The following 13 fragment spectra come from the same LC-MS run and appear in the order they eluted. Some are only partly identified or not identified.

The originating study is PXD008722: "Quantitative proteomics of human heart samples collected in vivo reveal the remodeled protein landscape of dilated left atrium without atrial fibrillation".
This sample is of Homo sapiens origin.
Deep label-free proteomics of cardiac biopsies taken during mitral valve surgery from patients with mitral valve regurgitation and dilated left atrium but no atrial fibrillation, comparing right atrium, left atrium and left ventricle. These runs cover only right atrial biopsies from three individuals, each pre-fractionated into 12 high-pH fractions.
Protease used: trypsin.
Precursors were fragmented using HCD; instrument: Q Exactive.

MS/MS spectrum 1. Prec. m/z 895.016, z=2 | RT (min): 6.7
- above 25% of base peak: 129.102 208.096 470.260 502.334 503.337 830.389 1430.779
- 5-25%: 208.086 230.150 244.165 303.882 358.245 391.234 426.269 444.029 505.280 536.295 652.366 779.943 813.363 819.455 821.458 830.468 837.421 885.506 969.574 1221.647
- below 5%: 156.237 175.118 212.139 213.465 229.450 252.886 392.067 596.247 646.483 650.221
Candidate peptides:
1. KTKPLATTQPAKTSTSK with an M+1 precursor | good, 90%
Explained intensity: 29%; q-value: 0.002; Observed mass: 1788.017 Da (M+1 peak)
Fragment matches:
129.102	y1-H2O
212.139	b2-H2O
230.150	b2
358.245	b3
779.943	y15²⁺
819.455	y8
821.458	b16²⁺
830.468	y16²⁺
885.506	precursor-H2O²⁺
969.574	b9
1430.779	y14

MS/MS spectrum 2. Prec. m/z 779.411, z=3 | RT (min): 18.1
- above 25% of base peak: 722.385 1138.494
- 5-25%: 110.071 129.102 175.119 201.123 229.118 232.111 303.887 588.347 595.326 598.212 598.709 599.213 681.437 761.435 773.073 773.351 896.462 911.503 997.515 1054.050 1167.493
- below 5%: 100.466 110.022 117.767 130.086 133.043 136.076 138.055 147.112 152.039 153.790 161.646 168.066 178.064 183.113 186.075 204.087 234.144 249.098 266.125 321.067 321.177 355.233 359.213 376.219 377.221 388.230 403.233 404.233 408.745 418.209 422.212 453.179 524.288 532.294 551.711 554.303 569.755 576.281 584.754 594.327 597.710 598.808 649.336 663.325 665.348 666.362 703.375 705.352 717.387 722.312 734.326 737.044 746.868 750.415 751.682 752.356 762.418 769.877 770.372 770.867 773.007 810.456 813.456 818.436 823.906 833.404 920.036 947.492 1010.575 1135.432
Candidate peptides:
1. EVITTKQEQMHVTHEQIRK with an M+1 precursor | good, 90%
Explained intensity: 23%; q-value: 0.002; Observed mass: 2335.211 Da (M+1 peak)
Fragment matches:
110.071	imm(H)
129.102	y1-H2O
130.086	y1-NH3
147.112	y1
201.123	a2
229.118	b2
663.325	b11²⁺
665.348	y16³⁺
773.073	precursor-H2O³⁺
810.456	y6
823.906	y13-NH3²⁺
896.462	y14²⁺
911.503	y7
997.515	y16²⁺
1010.575	y8
1054.050	y17²⁺

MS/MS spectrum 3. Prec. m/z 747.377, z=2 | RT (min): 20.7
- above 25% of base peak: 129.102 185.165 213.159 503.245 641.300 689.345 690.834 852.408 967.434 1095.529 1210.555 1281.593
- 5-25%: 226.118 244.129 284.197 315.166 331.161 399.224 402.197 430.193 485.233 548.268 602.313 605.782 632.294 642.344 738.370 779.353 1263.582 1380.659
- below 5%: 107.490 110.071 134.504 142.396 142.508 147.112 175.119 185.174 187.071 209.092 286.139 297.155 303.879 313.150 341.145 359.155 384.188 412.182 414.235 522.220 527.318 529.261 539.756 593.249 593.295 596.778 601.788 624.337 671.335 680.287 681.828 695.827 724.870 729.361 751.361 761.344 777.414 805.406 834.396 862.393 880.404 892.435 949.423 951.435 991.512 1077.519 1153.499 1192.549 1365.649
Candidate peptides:
1. IVADKDYSVTAN(-17.03)SK | fair, 70%
Observed mass: 1492.739 Da
Fragment matches:
129.102	y1-H2O
147.112	y1
185.165	a2
187.071	int. AD
213.159	b2
244.129	int. DK
284.197	b3
286.139	int. VAD
313.150	y3-H2O
315.166	int. ADK
331.161	y3
359.155	int. DKD
384.188	y4-H2O
399.224	b4
402.197	y4
414.235	int. VADK
430.193	int. ADKD
485.233	y5-H2O
503.245	y5
522.220	int. DKDY
527.318	b5
539.756	y10-NH3²⁺
548.268	y10²⁺
596.778	y11-H2O²⁺
602.313	y6
605.782	y11²⁺
624.337	b6-H2O
632.294	y12-H2O²⁺
641.300	y12²⁺
642.344	b6
671.335	y7-H2O
681.828	y13-H2O²⁺
689.345	y7
690.834	y13²⁺
738.370	precursor-H2O²⁺
777.414	a7
805.406	b7
834.396	y8-H2O
852.408	y8
892.435	b8
949.423	y9-H2O
967.434	y9
991.512	b9
1077.519	y10-H2O
1095.529	y10
1192.549	y11-H2O
1210.555	y11
1263.582	y12-H2O
1281.593	y12
1380.659	y13

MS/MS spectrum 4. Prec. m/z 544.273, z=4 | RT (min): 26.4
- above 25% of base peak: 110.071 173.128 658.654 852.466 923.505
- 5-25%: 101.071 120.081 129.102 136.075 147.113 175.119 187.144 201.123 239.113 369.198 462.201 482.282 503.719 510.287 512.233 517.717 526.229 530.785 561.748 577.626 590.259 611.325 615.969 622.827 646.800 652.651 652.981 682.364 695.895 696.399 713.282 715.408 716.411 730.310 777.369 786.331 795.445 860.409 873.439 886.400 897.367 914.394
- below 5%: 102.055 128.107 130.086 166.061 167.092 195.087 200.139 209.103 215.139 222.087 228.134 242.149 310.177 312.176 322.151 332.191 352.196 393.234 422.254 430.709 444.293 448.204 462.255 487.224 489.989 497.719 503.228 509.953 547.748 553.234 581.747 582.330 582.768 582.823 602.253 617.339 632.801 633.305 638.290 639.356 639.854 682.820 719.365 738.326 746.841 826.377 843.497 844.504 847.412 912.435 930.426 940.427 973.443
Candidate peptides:
1. SLQDASRGDP(+15.99)AHAGLAELGHR | fair, 70%
Observed mass: 2173.063 Da
Fragment matches:
101.071	imm(Q)
102.055	imm(E)
110.071	imm(H)
167.092	int. GH-CO
173.128	a2
175.119	y1
195.087	int. GH
201.123	b2
209.103	int. AH
242.149	int. LQ
312.176	y2
322.151	int. P(+15.99)AH
369.198	y3
462.255	y9²⁺
482.282	y4
530.785	y10²⁺
577.626	y17³⁺
611.325	y5
615.969	y18³⁺
622.827	y12²⁺
658.654	y19³⁺
682.364	y6
795.445	y7
852.466	y8
923.505	y9
930.426	b9

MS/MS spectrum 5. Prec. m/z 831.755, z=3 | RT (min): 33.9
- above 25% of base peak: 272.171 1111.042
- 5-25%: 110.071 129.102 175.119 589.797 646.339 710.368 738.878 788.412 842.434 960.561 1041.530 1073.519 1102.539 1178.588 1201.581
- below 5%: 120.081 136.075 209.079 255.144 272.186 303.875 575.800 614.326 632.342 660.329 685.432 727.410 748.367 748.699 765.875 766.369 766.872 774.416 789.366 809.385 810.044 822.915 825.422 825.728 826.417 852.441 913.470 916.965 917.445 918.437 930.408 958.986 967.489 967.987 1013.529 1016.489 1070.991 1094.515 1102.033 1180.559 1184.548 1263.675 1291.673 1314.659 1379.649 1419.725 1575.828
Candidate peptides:
1. GRTLGEIDAQHIQGVQETATDPR with an M+1 precursor | firm, 99%
Explained intensity: 80%; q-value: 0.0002; Observed mass: 2492.243 Da (M+1 peak)
Fragment matches:
110.071	imm(H)
175.119	y1
255.144	y2-NH3
272.171	y2
589.797	b11²⁺
614.326	b6
646.339	b12²⁺
660.329	y6
710.368	b13²⁺
727.410	b7
738.878	b14²⁺
788.412	b15²⁺
789.366	y7
825.422	precursor-H2O³⁺
842.434	b8
852.441	b16²⁺
913.470	b9
916.965	b17²⁺
967.489	b18²⁺
967.987	b18²⁺+i
1013.529	a10
1016.489	y9
1041.530	b10
1073.519	y10
1102.033	b21-H2O²⁺
1102.539	b21-NH3²⁺
1111.042	b21²⁺
1178.588	b11
1184.548	y11-NH3
1201.581	y11
1263.675	a12
1291.673	b12
1314.659	y12
1419.725	b13
1575.828	b15

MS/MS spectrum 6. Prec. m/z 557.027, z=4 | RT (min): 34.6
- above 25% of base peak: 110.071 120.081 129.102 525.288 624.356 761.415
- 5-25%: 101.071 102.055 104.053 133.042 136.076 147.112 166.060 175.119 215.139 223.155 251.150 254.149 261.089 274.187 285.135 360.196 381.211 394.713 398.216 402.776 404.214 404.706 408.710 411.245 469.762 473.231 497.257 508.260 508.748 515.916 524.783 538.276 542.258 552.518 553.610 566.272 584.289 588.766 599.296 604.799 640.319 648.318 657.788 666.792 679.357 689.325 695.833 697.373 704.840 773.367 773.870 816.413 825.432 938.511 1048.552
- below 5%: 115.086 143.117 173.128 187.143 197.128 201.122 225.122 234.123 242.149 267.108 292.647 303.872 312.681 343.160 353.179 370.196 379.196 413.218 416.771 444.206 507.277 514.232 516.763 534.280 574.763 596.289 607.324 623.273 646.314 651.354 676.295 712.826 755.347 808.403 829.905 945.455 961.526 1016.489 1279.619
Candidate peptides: none found
Observed mass: 2224.079 Da

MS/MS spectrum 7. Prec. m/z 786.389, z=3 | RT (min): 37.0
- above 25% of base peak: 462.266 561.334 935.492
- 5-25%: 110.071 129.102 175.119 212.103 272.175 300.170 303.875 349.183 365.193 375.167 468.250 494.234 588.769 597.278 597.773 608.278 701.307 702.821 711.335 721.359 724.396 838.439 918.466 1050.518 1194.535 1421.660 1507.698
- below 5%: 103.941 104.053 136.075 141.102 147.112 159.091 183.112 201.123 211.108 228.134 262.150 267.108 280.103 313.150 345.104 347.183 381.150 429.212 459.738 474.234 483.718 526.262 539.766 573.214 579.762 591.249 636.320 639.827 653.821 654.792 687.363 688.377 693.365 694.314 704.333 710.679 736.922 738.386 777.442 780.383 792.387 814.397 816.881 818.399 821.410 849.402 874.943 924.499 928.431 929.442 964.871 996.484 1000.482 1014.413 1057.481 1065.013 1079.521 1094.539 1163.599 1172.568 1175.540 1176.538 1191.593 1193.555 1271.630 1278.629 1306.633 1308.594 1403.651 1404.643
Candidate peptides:
1. M(+15.99)C(+57.02)RNIFVLQQN(+0.98)LTNITMSR with an M+1 precursor | tentative, 55%
Observed mass: 2356.145 Da (M+1 peak)
Fragment matches:
104.053	imm(M)
175.119	y1
262.150	y2
459.738	y8-NH3²⁺
468.250	y8²⁺
494.234	y4
653.821	b10²⁺
702.821	b11-NH3²⁺
704.333	y6-NH3
711.335	b11²⁺
721.359	y6
780.383	precursor-NH3³⁺
818.399	b13²⁺
918.466	y8-NH3
935.492	y8
1050.518	b8
1306.633	b10
1403.651	b11-H2O
1404.643	b11-NH3
1421.660	b11

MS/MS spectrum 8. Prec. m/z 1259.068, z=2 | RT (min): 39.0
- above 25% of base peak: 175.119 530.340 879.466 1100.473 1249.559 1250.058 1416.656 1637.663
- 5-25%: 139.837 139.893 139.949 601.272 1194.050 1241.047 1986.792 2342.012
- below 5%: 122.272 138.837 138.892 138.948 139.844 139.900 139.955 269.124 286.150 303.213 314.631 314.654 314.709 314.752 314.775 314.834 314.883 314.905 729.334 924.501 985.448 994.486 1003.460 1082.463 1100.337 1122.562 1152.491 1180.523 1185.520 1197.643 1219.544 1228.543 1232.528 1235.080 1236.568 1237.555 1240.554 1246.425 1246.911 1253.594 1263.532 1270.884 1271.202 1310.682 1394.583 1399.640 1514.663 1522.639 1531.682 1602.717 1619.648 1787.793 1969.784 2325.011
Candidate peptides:
1. ERWEQGQADYMGADSFDNIKR with an M+1 precursor | firm, 99%
Explained intensity: 78%; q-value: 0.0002; Observed mass: 2516.121 Da (M+1 peak)
Fragment matches:
175.119	y1
269.124	b2-NH3
286.150	b2
303.213	y2
530.340	y4
601.272	b4
729.334	b5
879.466	y7
985.448	b8
994.486	y8
1082.463	b9-H2O
1100.473	b9
1122.562	y10
1185.520	y20-NH3²⁺
1194.050	y20²⁺
1236.568	y11-NH3
1249.559	precursor-H2O²⁺
1250.058	precursor-NH3²⁺
1253.594	y11
1263.532	b10
1394.583	b11
1399.640	y12-NH3
1416.656	y12
1514.663	y13-NH3
1522.639	b13
1531.682	y13
1602.717	y14
1619.648	b14-H2O
1637.663	b14
1787.793	y16
1986.792	b17
2342.012	b20

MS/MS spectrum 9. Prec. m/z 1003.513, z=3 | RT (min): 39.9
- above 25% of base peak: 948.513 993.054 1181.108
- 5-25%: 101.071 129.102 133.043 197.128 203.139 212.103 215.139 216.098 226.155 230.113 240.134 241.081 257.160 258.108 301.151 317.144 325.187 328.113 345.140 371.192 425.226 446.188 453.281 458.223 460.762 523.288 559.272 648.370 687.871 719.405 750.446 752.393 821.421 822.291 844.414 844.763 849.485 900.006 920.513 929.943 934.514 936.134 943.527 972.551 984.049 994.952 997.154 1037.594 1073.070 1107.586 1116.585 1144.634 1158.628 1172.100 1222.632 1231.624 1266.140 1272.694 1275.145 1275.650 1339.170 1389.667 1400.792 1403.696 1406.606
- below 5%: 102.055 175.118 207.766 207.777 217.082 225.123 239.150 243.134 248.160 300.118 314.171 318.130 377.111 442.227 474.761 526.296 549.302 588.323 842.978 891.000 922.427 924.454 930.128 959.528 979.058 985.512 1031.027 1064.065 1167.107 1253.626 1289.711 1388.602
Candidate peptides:
1. ASAAPKPEPVPVQKPTVTSVC(+57.02)SETSQELA | firm, 99%
Explained intensity: 75%; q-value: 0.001; Observed mass: 3007.517 Da; Termini: one end was not made by the enzyme
Fragment matches:
101.071	imm(Q)
102.055	imm(E)
133.043	imm(C(cam))
197.128	int. PV
203.139	y2
212.103	b3-H2O
215.139	int. EL-CO
216.098	int. SQ
217.082	int. SE
225.123	int. EL-H2O
226.155	int. PK
230.113	b3
240.134	int. AAP
243.134	int. EL
257.160	int. QK
258.108	int. QE
300.118	int. SET-H2O
301.151	b4
314.171	y3-H2O
317.144	int. TSQ
318.130	int. SET
325.187	int. PVQ
345.140	int. SQE
371.192	int. QEL
377.111	int. C(+57.02)SE
425.226	b9²⁺
442.227	y4-H2O
446.188	int. ETSQ
453.281	int. PVQK
458.223	int. SQEL
474.761	b10²⁺
523.288	b11²⁺
526.296	b6
549.302	int. PKPEP
648.370	int. PKPEPV
752.393	b8
849.485	b17²⁺
891.000	b18-H2O²⁺
900.006	b18²⁺
920.513	a10
934.514	b19-H2O²⁺
943.527	b19²⁺
948.513	b10
984.049	b20-H2O²⁺
993.054	b20²⁺
1064.065	b21-H2O²⁺
1073.070	b21²⁺
1107.586	b22-H2O²⁺
1116.585	b22²⁺
1144.634	b12
1172.100	b23-H2O²⁺
1181.108	b23²⁺
1222.632	b24-H2O²⁺
1231.624	b24²⁺
1266.140	b25-H2O²⁺
1272.694	b13
1275.145	b25²⁺
1275.650	b25²⁺+i
1339.170	b26²⁺
1400.792	b14
1403.696	b27²⁺

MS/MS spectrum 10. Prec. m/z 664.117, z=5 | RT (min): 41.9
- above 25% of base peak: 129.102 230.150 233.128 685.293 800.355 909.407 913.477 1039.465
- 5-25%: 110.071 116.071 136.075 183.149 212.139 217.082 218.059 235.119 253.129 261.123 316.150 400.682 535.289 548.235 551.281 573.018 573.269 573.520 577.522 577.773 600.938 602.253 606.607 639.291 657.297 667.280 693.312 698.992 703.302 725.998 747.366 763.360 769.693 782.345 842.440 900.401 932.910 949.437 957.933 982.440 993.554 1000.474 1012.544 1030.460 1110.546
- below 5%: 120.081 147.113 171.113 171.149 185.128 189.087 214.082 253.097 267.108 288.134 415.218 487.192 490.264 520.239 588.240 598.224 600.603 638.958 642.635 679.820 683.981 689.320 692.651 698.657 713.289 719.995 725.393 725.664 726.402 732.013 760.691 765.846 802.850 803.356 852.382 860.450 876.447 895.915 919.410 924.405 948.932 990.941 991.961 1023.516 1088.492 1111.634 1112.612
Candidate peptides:
1. TKPYPW(+3.99)GDGNHTLFHNSHVNPLPTGYEHP | speculative, 35%
Observed mass: 3315.549 Da
Fragment matches:
110.071	imm(H)
116.071	y1
120.081	imm(F)
136.075	imm(Y)
212.139	b2-H2O
230.150	b2
235.119	y2-H2O
253.129	y2
400.682	y7²⁺
487.192	int. GYEH
490.264	b4
548.235	int. PTGYE
602.253	y5
685.293	y6-H2O
698.657	b18³⁺
698.992	b18³⁺+i
703.302	y6
769.693	b20³⁺
782.345	y7-H2O
800.355	y7
949.437	b8
1088.492	b19-NH3²⁺

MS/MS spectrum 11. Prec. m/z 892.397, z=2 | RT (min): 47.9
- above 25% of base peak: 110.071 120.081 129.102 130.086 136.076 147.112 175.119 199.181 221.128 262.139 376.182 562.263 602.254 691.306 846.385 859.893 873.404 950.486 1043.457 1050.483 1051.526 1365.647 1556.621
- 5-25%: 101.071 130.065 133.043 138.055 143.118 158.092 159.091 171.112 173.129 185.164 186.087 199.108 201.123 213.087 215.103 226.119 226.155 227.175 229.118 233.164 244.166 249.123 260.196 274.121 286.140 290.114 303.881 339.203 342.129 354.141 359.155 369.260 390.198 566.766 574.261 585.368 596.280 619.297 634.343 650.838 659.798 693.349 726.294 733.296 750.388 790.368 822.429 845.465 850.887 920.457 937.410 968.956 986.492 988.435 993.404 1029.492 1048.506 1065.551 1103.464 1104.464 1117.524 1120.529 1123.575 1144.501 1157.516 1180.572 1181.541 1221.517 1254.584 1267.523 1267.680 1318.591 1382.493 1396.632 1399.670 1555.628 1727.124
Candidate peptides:
1. TFTDHMLM(+15.99)VEWNDK with an M+1 precursor | firm, 99%
Explained intensity: 46%; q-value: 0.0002; Observed mass: 1782.779 Da (M+1 peak)
Fragment matches:
110.071	imm(H)
120.081	imm(F)
129.102	y1-H2O
130.086	y1-NH3
147.112	y1
159.091	imm(W)
221.128	a2
249.123	b2
262.139	y2
354.141	int. TDH
359.155	y3-NH3
376.182	y3
562.263	y4
574.261	a5
602.254	b5
659.798	y10²⁺
691.306	y5
733.296	b6
790.368	y6
846.385	b7
859.893	precursor-CH4SO²⁺
873.404	y7-CH4SO
937.410	y7
986.492	y8-CH4SO
993.404	b8
1050.483	y8
1181.541	y9
1221.517	b10
1254.584	y10-CH4SO
1318.591	y10

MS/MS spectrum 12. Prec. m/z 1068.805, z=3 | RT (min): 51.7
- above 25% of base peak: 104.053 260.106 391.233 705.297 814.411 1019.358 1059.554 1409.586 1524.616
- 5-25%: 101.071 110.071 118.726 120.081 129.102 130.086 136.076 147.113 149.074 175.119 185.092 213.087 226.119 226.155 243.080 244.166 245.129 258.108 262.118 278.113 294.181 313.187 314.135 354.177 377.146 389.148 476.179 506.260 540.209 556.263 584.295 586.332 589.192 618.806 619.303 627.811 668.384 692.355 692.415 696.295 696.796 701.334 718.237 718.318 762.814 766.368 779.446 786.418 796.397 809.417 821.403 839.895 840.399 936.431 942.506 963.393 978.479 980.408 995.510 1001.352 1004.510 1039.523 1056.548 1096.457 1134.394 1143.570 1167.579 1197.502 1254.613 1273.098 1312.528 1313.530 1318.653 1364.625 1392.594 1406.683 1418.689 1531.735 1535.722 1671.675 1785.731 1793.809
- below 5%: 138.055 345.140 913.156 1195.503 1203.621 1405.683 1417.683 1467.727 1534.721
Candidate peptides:
1. MQESPKLPQQSYNFDPDTC(+57.02)DESVDPFK with an M+2 precursor | firm, 99%
Explained intensity: 75%; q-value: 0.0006; Observed mass: 3203.393 Da (M+2 peak)
Fragment matches:
101.071	imm(Q)
104.053	imm(M)
120.081	imm(F)
129.102	y1-H2O
130.086	y1-NH3
136.076	imm(Y)
147.113	y1
185.092	int. SP
213.087	int. DP
226.119	int. PQ
226.155	int. PK
243.080	b2-NH3
245.129	int. PF
258.108	int. QE
260.106	b2
262.118	int. NF
278.113	int. YN
294.181	y2
313.187	int. SPK
314.135	int. ESP
345.140	int. QES
354.177	int. PQQ
377.146	int. NFD
389.148	b3
391.233	y3
476.179	b4
506.260	y4
540.209	int. YNFD
584.295	b10²⁺
589.192	int. PDTC(+57.02)D
618.806	b11-H2O²⁺
619.303	b11-NH3²⁺
627.811	b11²⁺
692.355	y6
696.295	y12-H2O²⁺
696.796	y12-H2O²⁺+i
701.334	b6
705.297	y12²⁺
718.237	int. PDTC(+57.02)DE
718.318	int. PQQSYN
762.814	y13²⁺
766.368	b13²⁺
786.418	a7
796.397	b7-H2O
814.411	b7
821.403	y7
839.895	b14²⁺
840.399	b14²⁺+i
936.431	y8
1039.523	b9
1096.457	y9
1167.579	b10
1197.502	y10
1254.613	b11
1312.528	y11
1313.530	y11+i
1409.586	y12
1417.683	b12
1418.689	b12+i
1524.616	y13
1531.735	b13
1671.675	y14
1785.731	y15
1793.809	b15

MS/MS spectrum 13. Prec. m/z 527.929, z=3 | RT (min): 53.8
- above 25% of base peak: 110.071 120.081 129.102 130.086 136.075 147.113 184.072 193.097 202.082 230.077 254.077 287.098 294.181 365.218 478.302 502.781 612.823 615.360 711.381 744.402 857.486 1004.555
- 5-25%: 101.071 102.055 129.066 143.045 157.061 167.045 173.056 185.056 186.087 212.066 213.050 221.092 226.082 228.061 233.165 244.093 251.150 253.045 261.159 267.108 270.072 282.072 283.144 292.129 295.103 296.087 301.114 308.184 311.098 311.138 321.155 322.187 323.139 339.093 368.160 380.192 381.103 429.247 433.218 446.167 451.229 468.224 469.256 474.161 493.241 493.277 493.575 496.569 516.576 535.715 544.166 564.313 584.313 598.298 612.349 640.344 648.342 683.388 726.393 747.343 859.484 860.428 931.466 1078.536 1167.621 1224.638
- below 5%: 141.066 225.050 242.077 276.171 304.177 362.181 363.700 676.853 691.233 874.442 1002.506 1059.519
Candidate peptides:
1. NN(+0.98)GAGYFLEHLAFK | fair, 65%
2. N(+0.98)NGAGYFLEHLAFK | speculative, 35%
Positional isomers that this scan does not fully resolve.
Observed mass: 1580.765 Da
Fragment matches for the first candidate:
101.071	int. GA-CO
102.055	imm(E)
110.071	imm(H)
120.081	imm(F)
129.066	int. GA
129.102	y1-H2O
130.086	y1-NH3
136.075	imm(Y)
147.113	y1
173.056	int. N(+0.98)G
186.087	int. GAG
193.097	int. GY-CO
202.082	a2
212.066	b2-H2O
213.050	b2-NH3
221.092	int. GY
230.077	b2
233.165	int. FL-CO
244.093	int. N(+0.98)GA
251.150	int. HL
261.159	int. FL
267.108	int. EH
270.072	b3-NH3
276.171	y2-H2O
283.144	int. YF-CO
287.098	b3
292.129	int. AGY
294.181	y2
301.114	int. N(+0.98)GAG
308.184	y5²⁺
311.138	int. YF
322.187	int. HLA
362.181	int. LEH-H2O
363.700	y6-H2O²⁺
365.218	y3
368.160	int. GYF
380.192	int. LEH
429.247	y7²⁺
451.229	int. EHLA
469.256	int. HLAF
478.302	y4
493.277	int. LEHL
502.781	y8²⁺
584.313	y9²⁺
612.823	y10²⁺
615.360	y5
648.342	y11²⁺
676.853	y12²⁺
726.393	y6-H2O
744.402	y6
857.486	y7
1004.555	y8
1167.621	y9
1224.638	y10